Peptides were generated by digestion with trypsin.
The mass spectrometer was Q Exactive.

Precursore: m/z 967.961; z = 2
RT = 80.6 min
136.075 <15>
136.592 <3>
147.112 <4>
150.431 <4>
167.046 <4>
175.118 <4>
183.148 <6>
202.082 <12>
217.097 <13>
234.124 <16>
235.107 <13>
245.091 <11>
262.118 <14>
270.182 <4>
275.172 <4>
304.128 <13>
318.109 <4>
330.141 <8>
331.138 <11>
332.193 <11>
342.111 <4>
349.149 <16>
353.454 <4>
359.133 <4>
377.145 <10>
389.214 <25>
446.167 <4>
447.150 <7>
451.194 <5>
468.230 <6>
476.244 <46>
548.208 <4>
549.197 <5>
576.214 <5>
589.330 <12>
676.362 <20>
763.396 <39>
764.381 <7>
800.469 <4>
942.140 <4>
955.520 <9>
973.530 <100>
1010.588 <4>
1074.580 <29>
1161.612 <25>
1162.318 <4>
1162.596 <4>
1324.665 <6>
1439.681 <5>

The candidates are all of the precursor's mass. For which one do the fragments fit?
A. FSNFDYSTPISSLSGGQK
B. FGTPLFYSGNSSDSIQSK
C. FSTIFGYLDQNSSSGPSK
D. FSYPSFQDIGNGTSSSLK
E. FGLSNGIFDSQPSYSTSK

Candidate A. b and y ion matches: 14 for A, 2 for B, 2 for C, 2 for D and 1 for E.

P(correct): 0.99
Fragment ions:
mz,ion
147.112,y1
275.172,y2
332.193,y3
389.214,y4
476.244,y5
589.330,y6
676.362,y7
763.396,y8
973.530,y10
1074.580,y11
1161.612,y12
1324.665,y13
235.107,b2
349.149,b3
955.520,y10-H2O
217.097,b2-H2O
331.138,b3-H2O
202.082,internal SN
234.124,internal NF-CO
262.118,internal NF
330.141,internal SGGQ
377.145,internal NFD
136.075,Imm-Y